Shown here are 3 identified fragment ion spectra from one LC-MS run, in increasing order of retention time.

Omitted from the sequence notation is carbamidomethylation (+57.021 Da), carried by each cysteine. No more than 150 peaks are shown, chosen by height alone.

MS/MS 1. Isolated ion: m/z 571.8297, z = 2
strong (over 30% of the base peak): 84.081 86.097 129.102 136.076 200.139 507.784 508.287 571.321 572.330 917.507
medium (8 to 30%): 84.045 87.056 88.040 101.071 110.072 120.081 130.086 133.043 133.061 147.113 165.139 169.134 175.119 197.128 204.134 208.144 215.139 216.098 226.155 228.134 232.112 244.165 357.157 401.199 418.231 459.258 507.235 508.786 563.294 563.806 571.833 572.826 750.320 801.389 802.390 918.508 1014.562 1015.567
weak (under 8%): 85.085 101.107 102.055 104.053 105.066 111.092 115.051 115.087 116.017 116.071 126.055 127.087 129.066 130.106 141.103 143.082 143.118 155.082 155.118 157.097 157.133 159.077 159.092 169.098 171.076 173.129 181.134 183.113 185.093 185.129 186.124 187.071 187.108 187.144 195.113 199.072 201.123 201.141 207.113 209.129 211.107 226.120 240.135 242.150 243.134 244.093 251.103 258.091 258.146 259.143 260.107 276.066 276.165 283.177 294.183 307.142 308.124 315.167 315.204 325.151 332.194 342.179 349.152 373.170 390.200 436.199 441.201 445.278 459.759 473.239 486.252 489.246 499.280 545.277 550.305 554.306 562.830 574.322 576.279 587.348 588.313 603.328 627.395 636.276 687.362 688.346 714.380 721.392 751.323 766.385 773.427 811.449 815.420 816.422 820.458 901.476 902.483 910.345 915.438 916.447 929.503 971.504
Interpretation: KPPVFELQGK (confidence 0.99)
Chemical formula: C54H87N13O14 | Share of listed intensity explained: 45% | Measured neutral mass: 1141.645 Da
Fragment matches: 147.113 y1, 204.134 y2, 332.194 y3, 445.278 y4, 574.322 y5, 721.392 y6, 820.458 y7, 917.507 y8, 459.258 y8^2+, 1014.562 y9, 507.784 y9^2+, 226.155 b2, 129.102 y1-H2O, 130.086 y1-NH3, 186.124 y2-H2O, 187.108 y2-NH3, 315.167 y3-NH3, 208.144 b2-H2O, 209.129 b2-NH3, 101.107 a1, 562.830 p-H2O^2+, 571.833 p^2+, 294.183 internal PPV, 390.200 internal FEL, 473.239 internal PVFE, 714.380 internal PVFELQ, 84.045 imm E-H2O, 84.081 imm K-NH3, 86.097 imm L/I, 101.071 imm Q, 102.055 imm E, 120.081 imm F, 85.085 imm K-NH3 isotope, 130.106 y1-H2O isotope, 459.759 y8^2+ isotope, 508.287 y9^2+ isotope, 508.786 y9^2+ 2nd isotope, 918.508 y8 isotope, 1015.567 y9 isotope

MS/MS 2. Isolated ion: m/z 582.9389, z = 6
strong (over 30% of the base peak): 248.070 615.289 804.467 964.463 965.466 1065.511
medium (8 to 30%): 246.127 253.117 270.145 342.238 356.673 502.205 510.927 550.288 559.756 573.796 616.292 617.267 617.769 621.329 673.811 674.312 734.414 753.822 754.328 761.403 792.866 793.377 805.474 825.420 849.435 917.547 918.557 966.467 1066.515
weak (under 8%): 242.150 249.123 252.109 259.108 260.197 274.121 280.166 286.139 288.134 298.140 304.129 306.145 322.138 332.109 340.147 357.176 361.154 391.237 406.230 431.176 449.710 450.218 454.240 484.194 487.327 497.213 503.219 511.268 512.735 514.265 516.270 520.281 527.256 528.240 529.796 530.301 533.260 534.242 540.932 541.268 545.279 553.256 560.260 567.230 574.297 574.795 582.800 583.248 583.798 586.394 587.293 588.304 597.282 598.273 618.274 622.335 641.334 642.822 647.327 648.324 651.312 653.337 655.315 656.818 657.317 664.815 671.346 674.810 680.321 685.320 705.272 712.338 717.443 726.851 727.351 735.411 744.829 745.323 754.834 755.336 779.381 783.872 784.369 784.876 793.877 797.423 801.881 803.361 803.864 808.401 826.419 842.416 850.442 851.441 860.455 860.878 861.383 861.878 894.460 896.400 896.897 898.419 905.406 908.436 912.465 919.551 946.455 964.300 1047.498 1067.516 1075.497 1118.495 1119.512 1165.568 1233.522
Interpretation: EFGGGHIKDELFGTNVADVCLDGYHSHMTSAK (confidence 0.90)
Chemical formula: C151H226N42O50S2 | Share of listed intensity explained: 21% | Measured neutral mass: 3491.590 Da
Fragment matches: 406.230 y4, 898.419 y8, 449.710 y8^2+, 1118.495 y10, 559.756 y10^2+, 1233.522 y11, 617.267 y11^2+, 673.811 y12^2+, 753.822 y13^2+, 803.361 y14^2+, 860.878 y15^2+, 896.400 y16^2+, 801.881 b15^2+, 664.815 y12-H2O^2+, 744.829 y13-H2O^2+, 259.108 b2-H2O, 567.230 b6-H2O, 680.321 b7-H2O, 808.401 b8-H2O, 1165.568 b11-H2O, 656.818 b12-H2O^2+, 685.320 b13-H2O^2+, 792.866 b15-H2O^2+, 793.377 b15-NH3^2+, 842.416 b16-H2O^2+, 249.123 a2, 306.145 a3, 560.260 y10^2+ isotope, 617.769 y11^2+ isotope, 618.274 y11^2+ 2nd isotope, 657.317 b12-H2O^2+ isotope, 674.312 y12^2+ isotope, 674.810 y12^2+ 2nd isotope, 754.328 y13^2+ isotope, 754.834 y13^2+ 2nd isotope, 755.336 y13^2+ 3rd isotope, 793.877 b15-NH3^2+ isotope, 803.864 y14^2+ isotope, 861.383 y15^2+ isotope, 861.878 y15^2+ 2nd isotope

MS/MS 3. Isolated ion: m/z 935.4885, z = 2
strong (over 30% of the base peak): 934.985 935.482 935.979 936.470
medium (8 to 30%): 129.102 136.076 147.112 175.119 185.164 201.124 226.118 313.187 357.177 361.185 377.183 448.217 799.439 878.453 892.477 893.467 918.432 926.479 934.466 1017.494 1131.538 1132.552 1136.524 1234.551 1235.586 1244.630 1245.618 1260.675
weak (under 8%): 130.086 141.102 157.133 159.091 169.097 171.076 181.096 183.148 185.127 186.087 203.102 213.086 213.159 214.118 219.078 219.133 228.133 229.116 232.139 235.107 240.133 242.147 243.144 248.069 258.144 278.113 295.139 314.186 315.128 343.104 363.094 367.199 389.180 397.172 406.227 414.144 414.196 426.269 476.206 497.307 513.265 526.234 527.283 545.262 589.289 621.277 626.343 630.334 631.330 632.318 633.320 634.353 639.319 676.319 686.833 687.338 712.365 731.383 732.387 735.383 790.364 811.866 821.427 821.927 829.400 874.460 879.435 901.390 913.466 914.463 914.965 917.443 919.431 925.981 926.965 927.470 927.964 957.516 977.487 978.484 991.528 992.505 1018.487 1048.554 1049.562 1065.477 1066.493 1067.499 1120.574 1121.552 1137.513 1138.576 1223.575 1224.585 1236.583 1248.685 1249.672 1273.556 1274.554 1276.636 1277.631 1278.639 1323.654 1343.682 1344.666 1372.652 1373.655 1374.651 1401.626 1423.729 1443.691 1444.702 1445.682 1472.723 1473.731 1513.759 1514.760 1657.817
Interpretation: LVGQEVLNVQNSLDEGR (confidence 0.99)
Chemical formula: C78H132N24O29 | Share of listed intensity explained: 36% | Measured neutral mass: 1868.962 Da
Fragment matches: 175.119 y1, 232.139 y2, 361.185 y3, 476.206 y4, 589.289 y5, 676.319 y6, 790.364 y7, 918.432 y8, 1017.494 y9, 1131.538 y10, 1244.630 y11, 1343.682 y12, 1472.723 y13, 1657.817 y15, 829.400 y15^2+, 213.159 b2, 527.283 b5, 626.343 b6, 901.390 y8-NH3, 185.164 a2, 926.479 p-H2O^2+, 926.965 p-NH3^2+, 935.482 p^2+, 315.128 internal GQE, 357.177 internal QEV, 414.196 internal VGQE, 426.269 internal VLNV, 919.431 y8 isotope, 927.470 p-NH3^2+ isotope, 927.964 p-NH3^2+ 2nd isotope, 935.979 p^2+ isotope, 1473.731 y13 isotope

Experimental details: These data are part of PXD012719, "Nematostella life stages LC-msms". Sample: Nematostella vectensis. Digestion was done with trypsin. Data were collected with HCD fragmentation on Q Exactive.